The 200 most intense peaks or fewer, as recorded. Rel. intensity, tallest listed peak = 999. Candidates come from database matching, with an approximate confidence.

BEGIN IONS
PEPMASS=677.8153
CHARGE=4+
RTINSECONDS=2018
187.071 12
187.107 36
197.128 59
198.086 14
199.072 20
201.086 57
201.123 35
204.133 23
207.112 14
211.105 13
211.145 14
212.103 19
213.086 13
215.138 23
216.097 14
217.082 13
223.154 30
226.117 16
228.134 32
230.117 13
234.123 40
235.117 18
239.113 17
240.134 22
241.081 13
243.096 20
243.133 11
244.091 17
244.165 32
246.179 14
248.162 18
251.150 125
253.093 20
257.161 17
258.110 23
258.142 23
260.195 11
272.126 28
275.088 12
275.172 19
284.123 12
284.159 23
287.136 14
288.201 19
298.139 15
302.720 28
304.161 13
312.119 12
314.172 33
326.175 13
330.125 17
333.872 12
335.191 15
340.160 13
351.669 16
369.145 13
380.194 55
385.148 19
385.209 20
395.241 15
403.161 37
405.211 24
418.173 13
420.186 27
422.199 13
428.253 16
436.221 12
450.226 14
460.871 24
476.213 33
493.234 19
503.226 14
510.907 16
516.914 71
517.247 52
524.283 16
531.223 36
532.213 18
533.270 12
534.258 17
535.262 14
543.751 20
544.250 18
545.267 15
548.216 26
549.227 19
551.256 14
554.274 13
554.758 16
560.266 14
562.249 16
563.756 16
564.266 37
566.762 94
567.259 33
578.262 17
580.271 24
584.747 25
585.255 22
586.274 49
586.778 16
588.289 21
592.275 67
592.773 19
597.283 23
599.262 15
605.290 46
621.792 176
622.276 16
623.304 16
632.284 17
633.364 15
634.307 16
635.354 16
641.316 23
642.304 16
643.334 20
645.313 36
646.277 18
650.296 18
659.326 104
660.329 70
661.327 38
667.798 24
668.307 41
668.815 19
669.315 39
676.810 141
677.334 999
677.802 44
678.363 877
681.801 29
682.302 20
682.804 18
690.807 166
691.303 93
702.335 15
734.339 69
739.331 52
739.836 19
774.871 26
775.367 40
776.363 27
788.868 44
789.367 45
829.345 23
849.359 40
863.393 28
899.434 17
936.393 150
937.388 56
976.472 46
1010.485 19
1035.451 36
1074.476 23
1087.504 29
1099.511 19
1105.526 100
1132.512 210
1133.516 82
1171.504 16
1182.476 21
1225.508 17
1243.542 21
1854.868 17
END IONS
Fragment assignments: 284.159: PVS internal; 287.136: y2-NH3; 304.161: y2; 340.160: THT internal; 405.211: y3; 460.871: b13+++; 524.283: b5; 534.258: y4; 566.762: y10++; 567.259: y10++ isotope; 605.290: y5; 622.276: b12++; 643.334: b6-H2O; 681.801: b13-H2O++; 682.302: b13-H2O++ isotope; 682.804: b13-H2O++ 2nd isotope; 690.807: b13++; 691.303: b13++ isotope; 734.339: y6; 739.331: b14++; 739.836: b14++ isotope; 788.868: b15++; 789.367: b15++ isotope; 849.359: y7; 936.393: y8; 1035.451: y9; 1099.511: b10; 1132.512: y10; 1133.516: y10 isotope; 1243.542: b12
Proposed sequence: ALTHTHDAHDSGHPVPVSDEAETER - secure
PTMs: none | Bond coverage: 14 of 24 | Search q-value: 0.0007 | From protein: EF-hand domain-containing protein (CELE_T04F3.4, Q22159) | Neutral mass: 2707.232 Da
Probably mixed in: IHEIEHFDSTK, 2+, precursor 678.33. Ions: 248.162: y2; 251.150: b2; 335.191: y3; 380.194: b3; 863.393: y7; 976.472: y8

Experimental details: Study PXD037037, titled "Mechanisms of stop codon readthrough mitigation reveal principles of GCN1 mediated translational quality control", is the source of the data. Species listed for the study: Caenorhabditis elegans and Homo sapiens. Digestion: trypsin. The measurements used Q Exactive HF as the mass spectrometer and HCD for fragmentation.